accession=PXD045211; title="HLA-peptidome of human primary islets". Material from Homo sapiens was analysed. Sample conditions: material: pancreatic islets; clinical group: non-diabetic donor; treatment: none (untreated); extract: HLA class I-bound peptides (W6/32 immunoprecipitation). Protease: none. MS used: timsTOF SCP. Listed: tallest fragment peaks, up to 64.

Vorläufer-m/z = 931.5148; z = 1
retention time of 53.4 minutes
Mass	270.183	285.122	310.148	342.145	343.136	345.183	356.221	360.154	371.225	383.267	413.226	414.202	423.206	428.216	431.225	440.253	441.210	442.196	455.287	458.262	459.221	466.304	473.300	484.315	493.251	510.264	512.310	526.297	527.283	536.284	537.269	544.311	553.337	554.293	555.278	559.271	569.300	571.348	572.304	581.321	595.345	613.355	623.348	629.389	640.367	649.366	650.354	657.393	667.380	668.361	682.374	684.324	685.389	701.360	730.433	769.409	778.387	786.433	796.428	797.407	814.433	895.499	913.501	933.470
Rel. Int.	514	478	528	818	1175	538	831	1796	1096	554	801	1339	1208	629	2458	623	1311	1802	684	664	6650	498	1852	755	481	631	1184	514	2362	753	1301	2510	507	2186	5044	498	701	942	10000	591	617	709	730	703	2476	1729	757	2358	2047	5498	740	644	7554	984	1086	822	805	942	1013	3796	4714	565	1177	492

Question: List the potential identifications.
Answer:
* NSTGVLLEV - confident

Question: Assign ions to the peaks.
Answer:
- 473.300: y4
- 629.389: y6
- 730.433: y7
- 360.154: b4
- 459.221: b5
- 572.304: b6
- 685.389: b7
- 814.433: b8
- 455.287: y4-18
- 342.145: b4-18
- 441.210: b5-18
- 442.196: b5-17
- 554.293: b6-18
- 555.278: b6-17
- 667.380: b7-18
- 668.361: b7-17
- 796.428: b8-18
- 797.407: b8-17
- 431.225: a5
- 544.311: a6
- 657.393: a7
- 786.433: a8
- 913.501: p-18
- 270.183: int GVL
- 345.183: int STGV
- 356.221: int LLE
- 371.225: int TGVL
- 383.267: int GVLL

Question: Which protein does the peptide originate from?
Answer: Bromodomain-containing protein 8 (BRD8, Q9H0E9), residues 228 to 236.

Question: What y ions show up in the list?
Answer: y4, y6 and y7.